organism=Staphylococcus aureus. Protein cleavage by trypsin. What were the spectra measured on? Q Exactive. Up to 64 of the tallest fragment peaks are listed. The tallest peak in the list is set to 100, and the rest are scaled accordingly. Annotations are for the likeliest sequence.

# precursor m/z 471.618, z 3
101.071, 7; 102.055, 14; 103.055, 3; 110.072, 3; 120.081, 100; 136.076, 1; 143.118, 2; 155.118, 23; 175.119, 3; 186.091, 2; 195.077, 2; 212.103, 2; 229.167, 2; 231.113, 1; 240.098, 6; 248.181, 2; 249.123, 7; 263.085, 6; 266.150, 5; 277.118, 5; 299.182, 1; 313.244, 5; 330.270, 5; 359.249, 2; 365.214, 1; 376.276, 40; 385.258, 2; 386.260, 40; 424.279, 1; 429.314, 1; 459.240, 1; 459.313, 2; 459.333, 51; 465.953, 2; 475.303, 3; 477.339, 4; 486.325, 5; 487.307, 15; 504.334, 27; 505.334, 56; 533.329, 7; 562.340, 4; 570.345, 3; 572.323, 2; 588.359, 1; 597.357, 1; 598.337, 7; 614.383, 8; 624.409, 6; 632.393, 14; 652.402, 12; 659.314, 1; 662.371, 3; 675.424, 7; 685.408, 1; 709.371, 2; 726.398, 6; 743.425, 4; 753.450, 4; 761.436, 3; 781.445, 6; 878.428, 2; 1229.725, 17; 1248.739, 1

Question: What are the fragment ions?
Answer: immonium F at 120.081 | b2 at 505.334 | y1 at 376.276 | y2 at 504.334 | y2-NH3 at 487.307 | immonium E at 102.055 | y3 at 632.393 | b3 at 652.402 | y3-H2O at 614.383 | int. FE-CO at 249.123 | immonium Q at 101.071 | b4 at 781.445 | a3 at 624.409 | int. FE at 277.118 | y2-H2O at 486.325 | a2 at 477.339 | a4 at 753.450 | y4-H2O at 743.425 | y4 at 761.436 | y1-NH3 at 359.249 | y6-NH3 at 1248.739

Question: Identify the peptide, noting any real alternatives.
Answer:
* FK(+229.16)FEQQK(+229.16) (90%)

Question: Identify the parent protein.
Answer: Translation initiation factor IF-3 (infC, P65139), residues 69 to 75.

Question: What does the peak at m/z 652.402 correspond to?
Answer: The ion observed at m/z 652.402 is b3. It represents the first 3 residues (FKF), charge 1+.

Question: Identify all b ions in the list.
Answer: b2, b3 and b4.